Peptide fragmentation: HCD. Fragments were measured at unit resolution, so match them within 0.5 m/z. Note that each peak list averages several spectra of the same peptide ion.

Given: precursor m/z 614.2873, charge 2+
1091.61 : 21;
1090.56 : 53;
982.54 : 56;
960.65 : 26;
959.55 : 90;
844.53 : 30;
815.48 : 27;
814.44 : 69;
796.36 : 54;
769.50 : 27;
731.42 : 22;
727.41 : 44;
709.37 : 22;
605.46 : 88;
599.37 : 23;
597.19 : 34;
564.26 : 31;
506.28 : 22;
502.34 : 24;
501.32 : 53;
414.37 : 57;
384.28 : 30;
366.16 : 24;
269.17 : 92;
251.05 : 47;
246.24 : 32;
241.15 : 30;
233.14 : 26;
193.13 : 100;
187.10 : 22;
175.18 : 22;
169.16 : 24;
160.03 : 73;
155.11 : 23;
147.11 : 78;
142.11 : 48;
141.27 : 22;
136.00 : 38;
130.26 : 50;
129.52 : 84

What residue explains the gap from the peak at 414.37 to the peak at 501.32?
The peaks are 86.95 apart, matching serine (S) with residue mass 87.03.

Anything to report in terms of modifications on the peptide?
None to report.

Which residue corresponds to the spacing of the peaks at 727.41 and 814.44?
They sit 87.03 apart, and that matches serine (S) (residue mass 87.03).

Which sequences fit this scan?
- HMDLDDSPAVK (confident)

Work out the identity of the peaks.
147.11 = y_1, 241.15 = a_2, 246.24 = y_2, 269.17 = b_2, 366.16 = b_3-18, 384.28 = b_3, 414.37 = y_4, 501.32 = y_5, 502.34 = y_5 13C, 599.37 = y_6-17, 605.46 = prec-18(2+), 709.37 = b_6-18, 727.41 = b_6, 731.42 = y_7, 796.36 = b_7-18, 814.44 = b_7, 815.48 = b_7 13C, 844.53 = y_8, 959.55 = y_9, 960.65 = y_9 13C, 982.54 = b_9, 1090.56 = y_10, 1091.61 = y_10 13C

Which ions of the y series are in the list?
y1, y2, y4, y5, y7, y8, y9 and y10.

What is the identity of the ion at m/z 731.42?
What appears at m/z 731.42 is y_7, namely the last 7 residues (DDSPAVK), charge 1+.